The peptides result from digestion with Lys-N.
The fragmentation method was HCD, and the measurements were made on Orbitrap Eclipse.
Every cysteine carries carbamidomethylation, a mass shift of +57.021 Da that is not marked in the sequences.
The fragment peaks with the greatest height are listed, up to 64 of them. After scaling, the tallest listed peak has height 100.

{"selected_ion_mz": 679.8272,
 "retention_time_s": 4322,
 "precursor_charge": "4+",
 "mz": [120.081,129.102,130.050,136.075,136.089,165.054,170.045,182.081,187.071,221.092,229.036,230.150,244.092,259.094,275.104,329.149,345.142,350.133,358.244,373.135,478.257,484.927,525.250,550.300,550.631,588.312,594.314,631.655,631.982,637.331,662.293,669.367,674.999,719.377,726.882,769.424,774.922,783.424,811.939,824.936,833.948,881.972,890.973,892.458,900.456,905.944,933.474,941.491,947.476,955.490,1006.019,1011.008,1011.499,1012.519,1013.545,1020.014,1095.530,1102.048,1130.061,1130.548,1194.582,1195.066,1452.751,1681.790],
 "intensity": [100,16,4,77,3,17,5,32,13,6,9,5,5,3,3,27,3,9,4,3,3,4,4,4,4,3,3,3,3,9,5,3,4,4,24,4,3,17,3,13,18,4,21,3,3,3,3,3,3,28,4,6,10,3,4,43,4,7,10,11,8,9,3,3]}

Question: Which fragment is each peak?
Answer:
182.081  y1
329.149  y2
230.150  b2
358.244  b3
669.367  b11^2
1452.751  b12
726.882  b12^2
484.927  b12^3
783.424  b13^2
833.948  b14^2
890.973  b15^2
594.314  b15^3
955.490  b16^2
637.331  b16^3
1020.014  b17^2
1130.061  b19^2
1194.582  b20^2
824.936  b14-H2O^2
881.972  b15-H2O^2
1011.008  b17-H2O^2
1011.499  b17-NH3^2
187.071  internal GE
221.092  internal YG
244.092  internal NE
259.094  internal EE
345.142  internal TNE
350.133  internal EYG
373.135  internal NEE
120.081  Imm-F
136.075  Imm-Y

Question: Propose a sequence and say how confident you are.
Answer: KTKPIWTRNPDDITNEEYGEFY (99%)

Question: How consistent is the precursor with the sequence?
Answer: A theoretical m/z of 679.8277 puts the error at -0.7 ppm.

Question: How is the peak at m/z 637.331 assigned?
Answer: It is b16^3 at m/z 637.331: the first 16 residues (KTKPIWTRNPDDITNE), charge 3+.

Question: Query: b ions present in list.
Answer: b2, b3, b11, b12, b13, b14, b15, b16, b17, b19 and b20.